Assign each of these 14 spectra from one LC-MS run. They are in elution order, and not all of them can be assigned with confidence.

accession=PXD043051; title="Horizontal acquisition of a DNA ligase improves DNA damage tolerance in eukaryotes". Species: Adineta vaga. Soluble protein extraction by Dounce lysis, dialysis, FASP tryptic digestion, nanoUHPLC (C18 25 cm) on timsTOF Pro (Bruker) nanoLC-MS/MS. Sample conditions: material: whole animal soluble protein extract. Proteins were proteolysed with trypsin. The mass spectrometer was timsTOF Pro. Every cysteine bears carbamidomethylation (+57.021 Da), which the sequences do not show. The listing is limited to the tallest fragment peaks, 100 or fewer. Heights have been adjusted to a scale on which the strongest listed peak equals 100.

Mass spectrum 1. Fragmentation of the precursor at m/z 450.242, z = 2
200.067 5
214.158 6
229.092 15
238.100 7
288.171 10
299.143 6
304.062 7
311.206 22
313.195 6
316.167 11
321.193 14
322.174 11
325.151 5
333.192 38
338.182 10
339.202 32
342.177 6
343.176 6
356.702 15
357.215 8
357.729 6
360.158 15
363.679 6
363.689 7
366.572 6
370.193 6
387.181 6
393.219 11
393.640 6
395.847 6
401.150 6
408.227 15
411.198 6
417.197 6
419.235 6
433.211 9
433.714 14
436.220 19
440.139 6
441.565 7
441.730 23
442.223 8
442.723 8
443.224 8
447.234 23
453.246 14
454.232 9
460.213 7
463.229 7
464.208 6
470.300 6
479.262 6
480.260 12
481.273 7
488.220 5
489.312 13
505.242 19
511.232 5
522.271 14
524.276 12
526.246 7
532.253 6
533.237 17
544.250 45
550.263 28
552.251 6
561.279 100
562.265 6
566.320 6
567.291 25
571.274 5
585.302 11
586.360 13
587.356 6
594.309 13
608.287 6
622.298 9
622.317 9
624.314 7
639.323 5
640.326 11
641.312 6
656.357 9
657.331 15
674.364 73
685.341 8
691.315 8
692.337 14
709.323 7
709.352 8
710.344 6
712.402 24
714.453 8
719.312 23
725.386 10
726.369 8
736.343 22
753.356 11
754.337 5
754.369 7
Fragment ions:
y2	333.19
y3	447.23
y4	561.28
y5	674.36
b3	339.20
b4	453.25
b5	567.29
y2-17	316.17
y4-17	544.25
y5-17	657.33
y6-17(2+)	393.22
b3-18	321.19
b3-17	322.17
b4-17	436.22
b5-17	550.26
b6-17	736.34
a3	311.21
parent-17(2+)	441.73
NN internal	229.09
LNN internal	342.18
ID: D(-h2o)KLNNWK
Confidence: fairly confident, 90%
Matched intensity: 44%; Bond coverage: 4 of 6; Order taken from the database: D1-K2, W6-K7

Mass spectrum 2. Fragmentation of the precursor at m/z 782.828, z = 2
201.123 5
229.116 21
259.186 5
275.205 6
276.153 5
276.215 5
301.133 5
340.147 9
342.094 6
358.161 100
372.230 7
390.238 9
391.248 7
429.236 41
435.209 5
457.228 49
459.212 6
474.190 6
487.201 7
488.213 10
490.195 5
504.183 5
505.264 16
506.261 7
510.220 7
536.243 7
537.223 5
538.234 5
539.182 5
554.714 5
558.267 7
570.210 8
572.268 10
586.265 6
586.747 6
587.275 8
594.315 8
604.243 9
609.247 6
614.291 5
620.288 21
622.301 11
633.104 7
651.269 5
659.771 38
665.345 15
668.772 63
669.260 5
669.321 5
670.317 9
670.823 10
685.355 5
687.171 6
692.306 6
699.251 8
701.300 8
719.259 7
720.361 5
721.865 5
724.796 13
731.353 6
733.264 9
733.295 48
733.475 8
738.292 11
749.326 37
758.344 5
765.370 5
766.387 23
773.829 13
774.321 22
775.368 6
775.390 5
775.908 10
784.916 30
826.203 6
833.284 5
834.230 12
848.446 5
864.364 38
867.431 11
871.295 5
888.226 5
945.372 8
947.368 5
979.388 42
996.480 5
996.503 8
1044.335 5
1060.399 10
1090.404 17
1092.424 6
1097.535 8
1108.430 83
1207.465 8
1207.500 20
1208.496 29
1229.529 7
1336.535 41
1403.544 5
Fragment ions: nothing assigned
ID: unidentified

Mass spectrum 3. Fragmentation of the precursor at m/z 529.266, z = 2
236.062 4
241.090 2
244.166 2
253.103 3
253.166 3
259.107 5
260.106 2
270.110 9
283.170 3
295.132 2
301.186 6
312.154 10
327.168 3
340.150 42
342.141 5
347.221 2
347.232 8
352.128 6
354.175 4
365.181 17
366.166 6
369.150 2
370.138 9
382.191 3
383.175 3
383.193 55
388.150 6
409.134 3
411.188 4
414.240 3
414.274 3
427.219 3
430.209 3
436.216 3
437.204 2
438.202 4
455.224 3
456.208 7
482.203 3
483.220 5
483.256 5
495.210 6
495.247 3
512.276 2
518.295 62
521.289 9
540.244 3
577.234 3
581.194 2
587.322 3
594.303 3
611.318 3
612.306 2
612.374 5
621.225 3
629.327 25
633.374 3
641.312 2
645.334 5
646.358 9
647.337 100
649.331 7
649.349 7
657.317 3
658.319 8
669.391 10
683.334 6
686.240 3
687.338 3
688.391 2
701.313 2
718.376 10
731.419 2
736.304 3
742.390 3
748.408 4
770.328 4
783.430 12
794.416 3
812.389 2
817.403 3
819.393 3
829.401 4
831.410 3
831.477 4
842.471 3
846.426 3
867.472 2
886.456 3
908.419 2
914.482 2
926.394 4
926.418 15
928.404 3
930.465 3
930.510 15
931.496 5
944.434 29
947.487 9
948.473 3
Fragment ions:
y3	347.23
y5	518.30
y6	647.34
y7	718.38
y8	829.40
y9	944.43
b3	340.15
b4	411.19
y6-18	629.33
y8-17	812.39
y9-18	926.42
a3	312.15
a4	383.19
GNS internal	259.11
EGNS internal	388.15
ID: LDE(-h2o)AEGNSLK
Confidence: leaning, 65%
Also possible: LD(-h2o)EAEGNSLK (doubtful, 25%)

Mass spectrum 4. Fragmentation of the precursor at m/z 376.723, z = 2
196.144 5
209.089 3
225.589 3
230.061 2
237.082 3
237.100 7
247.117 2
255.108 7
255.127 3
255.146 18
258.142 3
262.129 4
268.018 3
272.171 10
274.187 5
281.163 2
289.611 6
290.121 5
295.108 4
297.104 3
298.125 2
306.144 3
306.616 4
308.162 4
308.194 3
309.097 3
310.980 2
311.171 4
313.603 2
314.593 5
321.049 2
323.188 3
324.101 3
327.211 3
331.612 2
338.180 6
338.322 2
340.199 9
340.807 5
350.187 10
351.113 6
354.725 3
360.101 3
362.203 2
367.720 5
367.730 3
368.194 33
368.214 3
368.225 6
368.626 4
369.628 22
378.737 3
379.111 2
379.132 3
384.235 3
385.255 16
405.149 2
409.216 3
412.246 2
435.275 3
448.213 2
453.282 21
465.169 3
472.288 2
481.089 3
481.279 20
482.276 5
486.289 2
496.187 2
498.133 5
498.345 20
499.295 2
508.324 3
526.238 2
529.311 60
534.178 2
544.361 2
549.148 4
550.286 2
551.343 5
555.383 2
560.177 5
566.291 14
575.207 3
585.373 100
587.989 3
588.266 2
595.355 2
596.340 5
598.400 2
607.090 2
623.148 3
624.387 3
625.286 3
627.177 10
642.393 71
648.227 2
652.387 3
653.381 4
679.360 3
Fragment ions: nothing assigned
ID: unidentified

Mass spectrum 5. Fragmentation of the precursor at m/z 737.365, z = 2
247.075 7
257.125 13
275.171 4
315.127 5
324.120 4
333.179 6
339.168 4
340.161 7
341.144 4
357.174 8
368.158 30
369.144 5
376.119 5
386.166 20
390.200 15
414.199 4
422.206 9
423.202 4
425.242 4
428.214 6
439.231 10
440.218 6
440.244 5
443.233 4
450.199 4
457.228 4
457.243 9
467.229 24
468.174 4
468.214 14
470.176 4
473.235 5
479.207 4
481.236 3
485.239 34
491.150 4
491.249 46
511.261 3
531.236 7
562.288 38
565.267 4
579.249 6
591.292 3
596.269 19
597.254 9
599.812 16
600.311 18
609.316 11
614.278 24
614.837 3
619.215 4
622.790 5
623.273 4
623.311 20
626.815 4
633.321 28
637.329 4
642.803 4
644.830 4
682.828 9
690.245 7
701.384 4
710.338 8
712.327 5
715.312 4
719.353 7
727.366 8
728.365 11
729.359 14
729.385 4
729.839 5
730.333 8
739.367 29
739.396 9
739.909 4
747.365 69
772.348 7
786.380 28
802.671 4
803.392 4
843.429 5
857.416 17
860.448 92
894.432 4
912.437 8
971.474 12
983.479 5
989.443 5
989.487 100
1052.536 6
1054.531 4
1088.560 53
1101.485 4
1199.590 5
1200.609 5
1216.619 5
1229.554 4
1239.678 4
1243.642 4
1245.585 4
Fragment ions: nothing assigned
ID: unidentified

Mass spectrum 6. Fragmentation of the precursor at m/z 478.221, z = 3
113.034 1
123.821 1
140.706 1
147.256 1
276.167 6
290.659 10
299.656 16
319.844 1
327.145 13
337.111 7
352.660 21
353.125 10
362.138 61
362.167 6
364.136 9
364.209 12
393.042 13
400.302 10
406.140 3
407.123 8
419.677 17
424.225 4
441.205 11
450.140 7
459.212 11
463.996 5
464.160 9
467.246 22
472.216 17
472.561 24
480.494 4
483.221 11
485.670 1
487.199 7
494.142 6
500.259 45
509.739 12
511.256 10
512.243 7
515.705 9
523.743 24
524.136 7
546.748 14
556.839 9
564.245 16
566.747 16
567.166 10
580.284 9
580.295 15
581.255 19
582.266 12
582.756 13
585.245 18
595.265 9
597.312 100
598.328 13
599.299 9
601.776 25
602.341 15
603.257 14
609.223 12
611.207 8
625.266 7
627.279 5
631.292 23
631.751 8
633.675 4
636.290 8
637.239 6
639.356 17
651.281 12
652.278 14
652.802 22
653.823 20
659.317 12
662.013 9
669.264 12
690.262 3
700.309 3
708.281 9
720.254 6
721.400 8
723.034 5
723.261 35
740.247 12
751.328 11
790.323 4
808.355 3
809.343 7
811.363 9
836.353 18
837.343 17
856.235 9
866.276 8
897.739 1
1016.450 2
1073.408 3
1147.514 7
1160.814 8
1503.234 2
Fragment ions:
y2	276.17
y4	500.26
y5	597.31
y11(2+)	603.26
y12(2+)	652.80
y13(3+)	459.21
b8	723.26
b9	836.35
y5-17	580.28
y9-17	1016.45
a9	808.36
parent-18(3+)	472.22
ID: GAVDGGLDIPHSTR with a calcium ion in place of two protons (+37.947 Da) (unlocalised)
Confidence: tentative, 40%
Also possible: none of these (tentative, 60%)

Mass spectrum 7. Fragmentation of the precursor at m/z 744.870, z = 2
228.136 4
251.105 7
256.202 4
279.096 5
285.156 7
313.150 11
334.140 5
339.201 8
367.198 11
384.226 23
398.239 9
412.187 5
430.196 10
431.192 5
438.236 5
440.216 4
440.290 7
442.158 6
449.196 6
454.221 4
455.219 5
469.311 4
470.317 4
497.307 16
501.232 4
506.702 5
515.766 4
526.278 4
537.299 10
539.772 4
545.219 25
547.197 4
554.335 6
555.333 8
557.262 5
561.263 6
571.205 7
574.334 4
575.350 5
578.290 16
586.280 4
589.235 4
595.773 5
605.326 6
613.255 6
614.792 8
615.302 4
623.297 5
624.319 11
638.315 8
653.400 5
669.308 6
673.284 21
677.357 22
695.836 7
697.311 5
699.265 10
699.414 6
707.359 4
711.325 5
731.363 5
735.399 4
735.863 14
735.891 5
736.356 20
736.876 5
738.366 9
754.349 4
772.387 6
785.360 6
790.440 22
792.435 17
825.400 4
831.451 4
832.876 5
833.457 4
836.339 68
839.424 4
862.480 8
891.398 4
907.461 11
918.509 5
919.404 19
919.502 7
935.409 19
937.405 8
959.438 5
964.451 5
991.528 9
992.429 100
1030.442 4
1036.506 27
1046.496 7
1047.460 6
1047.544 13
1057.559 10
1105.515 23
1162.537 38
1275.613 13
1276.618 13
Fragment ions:
y4	430.20
y5	545.22
y6	673.28
y7	836.34
y8	935.41
y9	992.43
y10	1105.52
y11	1162.54
y12	1275.61
y12(2+)	638.32
b4	384.23
b5	497.31
b6	554.34
b7	653.40
y4-18	412.19
b4-17	367.20
b6-17	537.30
a5	469.31
parent-18(2+)	735.86
parent-17(2+)	736.36
NL internal	228.14
NLG internal	285.16
NLGI internal	398.24
y12+i	1276.62
ID: VNLGIGVYQDEN(-nh3)GK
Confidence: leaning, 70%
Also possible: none of these (doubtful, 30%)

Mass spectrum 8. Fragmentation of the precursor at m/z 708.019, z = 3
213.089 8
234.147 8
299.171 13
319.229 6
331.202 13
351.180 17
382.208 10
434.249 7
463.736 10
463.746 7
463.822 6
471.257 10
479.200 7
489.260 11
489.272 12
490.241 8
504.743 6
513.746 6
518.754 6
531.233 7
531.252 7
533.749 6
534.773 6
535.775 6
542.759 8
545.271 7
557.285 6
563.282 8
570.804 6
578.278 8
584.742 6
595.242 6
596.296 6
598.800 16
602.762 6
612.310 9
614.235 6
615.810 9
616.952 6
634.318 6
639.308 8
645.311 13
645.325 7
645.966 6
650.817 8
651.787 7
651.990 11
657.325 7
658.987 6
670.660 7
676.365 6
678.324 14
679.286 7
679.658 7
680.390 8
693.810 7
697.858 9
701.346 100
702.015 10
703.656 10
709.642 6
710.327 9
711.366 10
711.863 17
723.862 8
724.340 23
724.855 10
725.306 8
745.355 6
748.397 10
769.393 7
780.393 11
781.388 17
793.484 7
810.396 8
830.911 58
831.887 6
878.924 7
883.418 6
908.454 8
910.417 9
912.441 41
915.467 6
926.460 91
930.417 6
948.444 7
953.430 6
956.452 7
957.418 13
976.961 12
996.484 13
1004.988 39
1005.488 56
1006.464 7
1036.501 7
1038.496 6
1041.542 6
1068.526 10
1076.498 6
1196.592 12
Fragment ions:
y2	234.15
y3	331.20
y5	489.27
y7	701.35
y7(2+)	351.18
y9	926.46
y9(2+)	463.74
y14(2+)	780.39
y15(2+)	830.91
y16(2+)	912.44
y18(2+)	1004.99
b3	299.17
b5	563.28
b6	676.37
b9	1068.53
b10	1196.59
y5-18	471.26
y9-18	908.45
y10-18	1036.50
y10-18(2+)	518.75
y18-17(2+)	996.48
b5-18	545.27
parent-18(3+)	702.02
PD internal	213.09
y18(2+)+i	1005.49
ID: IGQYTIEQIQPQPDGTPSK + a sodium ion in place of a proton (+21.982 Da) (site open)
Confidence: fairly confident, 90%

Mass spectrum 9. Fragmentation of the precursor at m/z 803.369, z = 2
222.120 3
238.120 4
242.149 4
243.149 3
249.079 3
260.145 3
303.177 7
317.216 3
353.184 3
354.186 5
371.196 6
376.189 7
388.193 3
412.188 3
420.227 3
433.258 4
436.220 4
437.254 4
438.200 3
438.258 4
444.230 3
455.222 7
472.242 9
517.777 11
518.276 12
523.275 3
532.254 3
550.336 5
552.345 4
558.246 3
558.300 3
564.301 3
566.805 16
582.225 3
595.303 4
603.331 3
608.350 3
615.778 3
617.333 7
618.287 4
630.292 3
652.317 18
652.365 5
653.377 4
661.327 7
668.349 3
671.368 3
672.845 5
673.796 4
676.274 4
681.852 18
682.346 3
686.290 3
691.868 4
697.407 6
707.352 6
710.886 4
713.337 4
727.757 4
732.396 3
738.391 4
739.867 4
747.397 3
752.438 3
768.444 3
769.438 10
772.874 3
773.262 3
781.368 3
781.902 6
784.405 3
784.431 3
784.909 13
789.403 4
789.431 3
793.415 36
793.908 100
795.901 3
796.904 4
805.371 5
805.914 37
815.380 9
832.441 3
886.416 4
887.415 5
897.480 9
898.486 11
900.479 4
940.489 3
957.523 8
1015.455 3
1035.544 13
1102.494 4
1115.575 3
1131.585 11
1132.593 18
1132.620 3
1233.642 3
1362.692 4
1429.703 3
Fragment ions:
y5	595.30
y6	652.32
y7	815.38
y8	886.42
y9	1015.46
y10	1102.49
y11(2+)	615.78
b3	376.19
b2-18	243.15
y8+i	887.42
ID: LFDQSEAYGPADHR
Confidence: fairly confident, 85%
Also possible: none of these (doubtful, 15%)
Matched intensity: 9%; Bond coverage: 7 of 13; Order taken from the database: L1-D3, P10-R14

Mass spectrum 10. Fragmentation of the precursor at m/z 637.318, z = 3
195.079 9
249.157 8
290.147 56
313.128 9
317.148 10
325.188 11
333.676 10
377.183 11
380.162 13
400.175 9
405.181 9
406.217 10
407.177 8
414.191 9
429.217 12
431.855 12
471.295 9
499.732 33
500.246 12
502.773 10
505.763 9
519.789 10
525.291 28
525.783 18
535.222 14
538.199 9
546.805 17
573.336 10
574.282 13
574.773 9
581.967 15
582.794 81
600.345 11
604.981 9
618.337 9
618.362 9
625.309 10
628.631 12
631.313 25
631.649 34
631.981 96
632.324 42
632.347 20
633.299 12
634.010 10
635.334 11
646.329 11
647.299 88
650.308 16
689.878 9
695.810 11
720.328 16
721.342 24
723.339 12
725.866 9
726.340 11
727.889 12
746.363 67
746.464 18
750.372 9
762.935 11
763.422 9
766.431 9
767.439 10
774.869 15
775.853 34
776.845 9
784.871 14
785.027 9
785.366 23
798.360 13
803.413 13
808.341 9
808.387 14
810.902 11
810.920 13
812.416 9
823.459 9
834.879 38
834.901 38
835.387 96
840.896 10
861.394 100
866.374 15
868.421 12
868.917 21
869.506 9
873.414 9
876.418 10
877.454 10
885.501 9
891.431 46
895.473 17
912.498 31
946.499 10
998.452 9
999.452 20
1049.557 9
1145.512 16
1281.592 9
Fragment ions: nothing assigned
ID: no confident match

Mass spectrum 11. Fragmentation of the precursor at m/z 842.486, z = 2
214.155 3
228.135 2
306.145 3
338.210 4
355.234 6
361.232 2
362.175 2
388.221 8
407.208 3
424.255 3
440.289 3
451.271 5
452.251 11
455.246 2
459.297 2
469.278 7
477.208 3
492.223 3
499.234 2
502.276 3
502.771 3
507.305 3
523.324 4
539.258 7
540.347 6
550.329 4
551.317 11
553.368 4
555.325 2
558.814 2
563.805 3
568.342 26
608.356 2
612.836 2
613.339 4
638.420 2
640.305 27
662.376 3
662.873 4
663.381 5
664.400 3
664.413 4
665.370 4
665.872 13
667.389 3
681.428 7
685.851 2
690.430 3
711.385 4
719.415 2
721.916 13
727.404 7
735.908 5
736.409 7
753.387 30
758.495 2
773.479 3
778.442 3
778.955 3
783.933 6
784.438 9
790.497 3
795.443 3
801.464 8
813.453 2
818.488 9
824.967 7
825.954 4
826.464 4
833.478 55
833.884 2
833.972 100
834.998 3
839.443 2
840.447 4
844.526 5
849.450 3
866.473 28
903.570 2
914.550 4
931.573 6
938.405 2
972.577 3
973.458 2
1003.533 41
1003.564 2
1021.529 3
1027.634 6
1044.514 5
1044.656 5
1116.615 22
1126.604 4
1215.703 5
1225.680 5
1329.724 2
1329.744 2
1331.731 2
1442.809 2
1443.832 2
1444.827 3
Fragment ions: nothing assigned
ID: unknown

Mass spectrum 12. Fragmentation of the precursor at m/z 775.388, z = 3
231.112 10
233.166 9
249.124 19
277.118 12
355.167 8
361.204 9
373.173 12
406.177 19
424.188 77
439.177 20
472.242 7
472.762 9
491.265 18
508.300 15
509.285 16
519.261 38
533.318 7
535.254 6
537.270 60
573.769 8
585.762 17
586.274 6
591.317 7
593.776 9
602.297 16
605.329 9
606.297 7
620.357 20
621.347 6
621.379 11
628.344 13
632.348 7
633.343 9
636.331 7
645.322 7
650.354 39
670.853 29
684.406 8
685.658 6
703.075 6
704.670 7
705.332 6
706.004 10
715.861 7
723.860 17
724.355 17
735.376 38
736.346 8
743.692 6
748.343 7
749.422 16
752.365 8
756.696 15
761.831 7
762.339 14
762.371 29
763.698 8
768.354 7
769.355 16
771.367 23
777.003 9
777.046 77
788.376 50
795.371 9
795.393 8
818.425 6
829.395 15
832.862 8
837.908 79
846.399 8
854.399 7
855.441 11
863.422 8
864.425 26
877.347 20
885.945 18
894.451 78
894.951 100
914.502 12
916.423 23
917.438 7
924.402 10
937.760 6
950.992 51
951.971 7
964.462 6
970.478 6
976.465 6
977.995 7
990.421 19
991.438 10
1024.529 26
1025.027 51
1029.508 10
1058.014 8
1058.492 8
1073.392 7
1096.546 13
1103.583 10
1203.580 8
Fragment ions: nothing assigned
ID: unassigned

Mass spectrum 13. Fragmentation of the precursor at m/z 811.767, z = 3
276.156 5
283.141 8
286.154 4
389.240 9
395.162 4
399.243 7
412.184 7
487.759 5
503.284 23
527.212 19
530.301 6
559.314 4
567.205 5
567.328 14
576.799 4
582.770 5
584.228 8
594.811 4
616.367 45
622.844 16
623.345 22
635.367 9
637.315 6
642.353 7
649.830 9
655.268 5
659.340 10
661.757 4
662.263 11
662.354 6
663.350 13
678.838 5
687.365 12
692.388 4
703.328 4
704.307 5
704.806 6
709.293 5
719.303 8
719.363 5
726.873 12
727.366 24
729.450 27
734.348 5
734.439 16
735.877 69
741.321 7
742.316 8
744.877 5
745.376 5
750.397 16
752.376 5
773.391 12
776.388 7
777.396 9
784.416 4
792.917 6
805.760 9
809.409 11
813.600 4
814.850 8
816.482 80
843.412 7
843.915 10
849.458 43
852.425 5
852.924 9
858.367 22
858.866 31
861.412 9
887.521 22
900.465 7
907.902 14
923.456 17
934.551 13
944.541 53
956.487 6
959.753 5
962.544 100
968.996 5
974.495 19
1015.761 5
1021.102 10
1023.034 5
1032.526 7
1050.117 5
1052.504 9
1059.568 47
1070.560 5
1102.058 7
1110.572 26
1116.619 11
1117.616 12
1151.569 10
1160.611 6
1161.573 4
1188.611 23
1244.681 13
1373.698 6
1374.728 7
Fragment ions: nothing assigned
ID: unknown

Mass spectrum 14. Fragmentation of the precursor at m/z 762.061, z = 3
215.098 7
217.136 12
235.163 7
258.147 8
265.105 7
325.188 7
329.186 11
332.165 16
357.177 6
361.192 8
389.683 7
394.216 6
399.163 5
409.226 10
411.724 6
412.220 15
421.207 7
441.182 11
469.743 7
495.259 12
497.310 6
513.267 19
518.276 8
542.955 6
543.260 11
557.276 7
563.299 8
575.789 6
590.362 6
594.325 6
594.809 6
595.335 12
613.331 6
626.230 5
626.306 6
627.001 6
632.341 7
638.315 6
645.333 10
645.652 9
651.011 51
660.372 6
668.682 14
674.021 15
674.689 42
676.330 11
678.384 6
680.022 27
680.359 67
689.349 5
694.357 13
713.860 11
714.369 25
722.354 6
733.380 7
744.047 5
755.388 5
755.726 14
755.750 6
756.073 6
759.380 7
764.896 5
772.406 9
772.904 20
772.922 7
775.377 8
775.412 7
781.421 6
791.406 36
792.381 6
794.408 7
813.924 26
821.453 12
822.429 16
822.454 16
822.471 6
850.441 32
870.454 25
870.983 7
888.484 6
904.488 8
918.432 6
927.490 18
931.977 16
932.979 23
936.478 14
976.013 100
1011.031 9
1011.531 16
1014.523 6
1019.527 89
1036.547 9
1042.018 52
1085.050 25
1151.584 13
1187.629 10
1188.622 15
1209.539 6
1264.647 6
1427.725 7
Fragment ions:
y5	694.36
y6	791.41
y7	904.49
y9	1187.63
y9(2+)	594.33
y12(2+)	772.41
y14(2+)	850.44
y15(2+)	931.98
y17(2+)	1042.02
b3	258.15
b4	421.21
y5-18	676.33
b7-18	722.35
parent-18(3+)	755.73
y12(2+)+i	772.90
y9+i	1188.62
ID: SIGYYGVQIDPWLPFDKER via the M+1 peak
Confidence: confident, 99%
Matched intensity: 19%; Bond coverage: 9 of 18; Order taken from the database: S1-I2, G6-V7, Q8-D10, P11-W12, F15-R19